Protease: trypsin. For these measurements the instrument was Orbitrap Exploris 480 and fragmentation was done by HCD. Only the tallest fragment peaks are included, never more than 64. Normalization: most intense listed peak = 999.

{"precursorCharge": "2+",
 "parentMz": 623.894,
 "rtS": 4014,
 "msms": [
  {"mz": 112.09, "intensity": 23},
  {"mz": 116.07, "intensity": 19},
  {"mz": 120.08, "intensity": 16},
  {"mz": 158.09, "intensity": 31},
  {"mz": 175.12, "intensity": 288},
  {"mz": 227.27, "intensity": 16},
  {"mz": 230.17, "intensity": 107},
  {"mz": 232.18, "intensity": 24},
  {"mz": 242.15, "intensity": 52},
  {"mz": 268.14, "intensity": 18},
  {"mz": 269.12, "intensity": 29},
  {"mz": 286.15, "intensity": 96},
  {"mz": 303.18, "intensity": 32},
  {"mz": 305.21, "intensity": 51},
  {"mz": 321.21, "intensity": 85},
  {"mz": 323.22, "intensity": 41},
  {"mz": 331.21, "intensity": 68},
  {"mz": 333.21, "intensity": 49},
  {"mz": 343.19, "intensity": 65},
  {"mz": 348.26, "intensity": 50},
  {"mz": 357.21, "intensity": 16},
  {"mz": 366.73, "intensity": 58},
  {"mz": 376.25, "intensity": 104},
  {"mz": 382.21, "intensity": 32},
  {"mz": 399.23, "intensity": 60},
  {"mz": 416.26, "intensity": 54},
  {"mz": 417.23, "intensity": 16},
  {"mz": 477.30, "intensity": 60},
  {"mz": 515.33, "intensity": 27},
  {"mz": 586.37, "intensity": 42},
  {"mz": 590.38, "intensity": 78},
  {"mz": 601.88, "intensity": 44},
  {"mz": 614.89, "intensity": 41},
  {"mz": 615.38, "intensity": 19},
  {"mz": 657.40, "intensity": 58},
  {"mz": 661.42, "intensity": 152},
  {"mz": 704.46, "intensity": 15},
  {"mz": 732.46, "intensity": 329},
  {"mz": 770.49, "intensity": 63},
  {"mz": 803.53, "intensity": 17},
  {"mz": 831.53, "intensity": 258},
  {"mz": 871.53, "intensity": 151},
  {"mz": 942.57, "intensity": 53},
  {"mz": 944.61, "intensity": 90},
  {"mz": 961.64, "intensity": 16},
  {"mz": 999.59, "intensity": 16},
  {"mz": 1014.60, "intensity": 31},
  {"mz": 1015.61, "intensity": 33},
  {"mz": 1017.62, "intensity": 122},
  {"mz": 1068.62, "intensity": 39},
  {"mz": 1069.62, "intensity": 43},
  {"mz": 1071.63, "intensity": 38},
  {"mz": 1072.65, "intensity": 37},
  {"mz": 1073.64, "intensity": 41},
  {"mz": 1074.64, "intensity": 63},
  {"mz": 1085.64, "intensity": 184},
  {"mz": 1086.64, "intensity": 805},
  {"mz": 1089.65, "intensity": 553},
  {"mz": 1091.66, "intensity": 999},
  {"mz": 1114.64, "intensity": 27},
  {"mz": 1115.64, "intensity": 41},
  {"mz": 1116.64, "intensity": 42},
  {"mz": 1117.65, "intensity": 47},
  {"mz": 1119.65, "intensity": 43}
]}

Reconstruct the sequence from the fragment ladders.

From precursor m/z 623.894 and charge 2+, the neutral mass comes to 1245.773 Da.

y ladder (C-terminus first), start = water + proton (19.018):
y1 175.12: +156.10 = R
y2 303.18: +128.06 = Q
y3 416.26: +113.08 = L/I
y4 515.33: +99.07 = V
y5 586.37: +71.04 = A
y6 657.40: +71.03 = A
y7 770.49: +113.09 = L/I
y8 871.53: +101.04 = T
From the final y ion to the whole peptide (MH+): 375.25 = A with the terminal +304.21

We read the b series from the N-terminus, starting from a proton (1.007):
b1 376.25: +375.24 = A with the terminal +304.21
b2 477.30: +101.05 = T
b3 590.38: +113.08 = L/I
b4 661.42: +71.04 = A
b5 732.46: +71.04 = A
b6 831.53: +99.07 = V
b7 944.61: +113.08 = L/I
What is left from the last b ion to MH+ less water: 284.16 = a gap that may be Q + R (this step gives no order)

The peptide assignment is (tmtpro)-ATLAAVLQR, for which the calculated mass is 1245.773 Da. The mass differences alone cannot distinguish L from I.

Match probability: 99%
Labelled peaks: 732.46 b(5); 175.12 y(1); 831.53 b(6); 661.42 b(4); 871.53 y(8); 376.25 b(1); 286.15 y(2)-NH3; 944.61 b(7); 590.38 b(3); 770.49 y(7); 399.23 y(3)-NH3; 477.30 b(2); 657.40 y(6); 416.26 y(3); 242.15 int AAV; 305.21 whole tag; 348.26 a(1); 586.37 y(5); 614.89 parent-H2O 2+; 303.18 y(2); 158.09 y(1)-NH3; 515.33 y(4); 112.09 immonium R-NH3; 615.38 parent-NH3 2+; 803.53 a(6); 357.21 int TLAA; 704.46 a(5)